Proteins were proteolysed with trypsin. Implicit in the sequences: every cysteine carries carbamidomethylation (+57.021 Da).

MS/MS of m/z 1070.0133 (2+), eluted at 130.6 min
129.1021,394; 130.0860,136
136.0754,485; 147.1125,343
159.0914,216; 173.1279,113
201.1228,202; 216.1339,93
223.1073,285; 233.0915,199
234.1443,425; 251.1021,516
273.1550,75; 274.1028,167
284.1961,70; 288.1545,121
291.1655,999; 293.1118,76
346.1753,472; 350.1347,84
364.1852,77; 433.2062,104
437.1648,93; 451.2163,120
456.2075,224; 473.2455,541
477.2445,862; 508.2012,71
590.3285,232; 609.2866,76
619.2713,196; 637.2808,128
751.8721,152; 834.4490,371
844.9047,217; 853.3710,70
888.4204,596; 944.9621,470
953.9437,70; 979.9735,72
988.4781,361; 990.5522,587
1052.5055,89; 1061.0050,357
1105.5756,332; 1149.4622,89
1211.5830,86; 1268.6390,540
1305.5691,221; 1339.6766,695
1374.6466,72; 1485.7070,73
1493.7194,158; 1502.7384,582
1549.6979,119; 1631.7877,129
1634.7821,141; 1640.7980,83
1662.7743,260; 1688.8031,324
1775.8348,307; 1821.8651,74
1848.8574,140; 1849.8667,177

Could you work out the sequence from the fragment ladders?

The precursor sits at m/z 1070.0133 with charge 2+, so the neutral mass is 2138.012 Da.

y ions read from the C-terminal end; the starting point is water plus a proton (19.018):
y1 147.1125: +128.0947 = K
y2 234.1443: +87.0318 = S
y3 291.1655: +57.0212 = G
y4 477.2445: +186.0790 = W
y5 590.3285: +113.0840 = L/I
y7 834.4490: +244.1205 = a gap (could be F + P, or L/I + M, in either order)
y8 990.5522: +156.1032 = R
y9 1105.5756: +115.0234 = D
y10 1268.6390: +163.0634 = Y
y11 1339.6766: +71.0376 = A
y12 1502.7384: +163.0618 = Y
y13 1631.7877: +129.0493 = E
y14 1688.8031: +57.0154 = G
y15 1775.8348: +87.0317 = S
Gap between the last y ion and the whole peptide (MH+): 363.18 = a gap (residues unknown)

Beginning at a proton (1.007), read the b ions from the N-terminus:
b2 251.1021: +250.0948 = a gap (could be S + Y, in either order)
b3 364.1852: +113.0831 = L/I
b4 451.2163: +87.0311 = S
b ion 637.2808: +186.0645 = a gap (could be W, or A + D, or E + G, in either order)
b ion 1149.4622: +512.1814 = a gap (residues unknown)
b ion 1305.5691: +156.1069 = R
b ion 1549.6979: +244.1288 = a gap (could be F + P, or L/I + M, in either order)
b ion 1662.7743: +113.0764 = L/I
b ion 1848.8574: +186.0831 = W
Mass difference, last b ion to MH+ minus H2O: 272.15 = a gap (residues unknown)

The steps fix <gap 250.0948>LSGEYAYDR<gap 244.1288>LWGSK, where a mass stands for residues that they leave open. L = Leu or Ile.

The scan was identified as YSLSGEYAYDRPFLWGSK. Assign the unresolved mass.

- YS: calculated 250.095, observed 250.0948
- PF: calculated 244.121, observed 244.1288
Its calculated mass is 2138.011 Da, and the precursor gives 2138.012.

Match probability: 0.99
Peak annotations: y1-H2O 129.1021; y1-NH3 130.0860; immonium Y 136.0754; y1 147.1125; immonium W 159.0914; internal SL-CO 173.1279; internal SL 201.1228; y2-H2O 216.1339; a2 223.1073; b2-H2O 233.0915; y2 234.1443; b2 251.1021; y3-H2O 273.1550; internal SGE 274.1028; internal SLS 288.1545; y3 291.1655; internal EY 293.1118; b3-H2O 346.1753; internal GEY 350.1347; b3 364.1852; b4-H2O 433.2062; internal SGEY 437.1648; b4 451.2163; y4 477.2445; y5 590.3285; a6 609.2866; b6-H2O 619.2713; b6 637.2808; y12++ 751.8721; y7 834.4490; y14++ 844.9047; b8-H2O 853.3710; y15++ 888.4204; y16++ 944.9621; y17-NH3++ 979.9735; y17++ 988.4781; y8 990.5522; prec-H2O++ 1061.0050; y9 1105.5756; b10 1149.4622; y10 1268.6390; b11 1305.5691; y11 1339.6766; y12-NH3 1485.7070; y12 1502.7384; b13 1549.6979; y13 1631.7877; a14 1634.7821; b14 1662.7743; y14 1688.8031; y15 1775.8348; b15 1848.8574; b15 isotope 1849.8667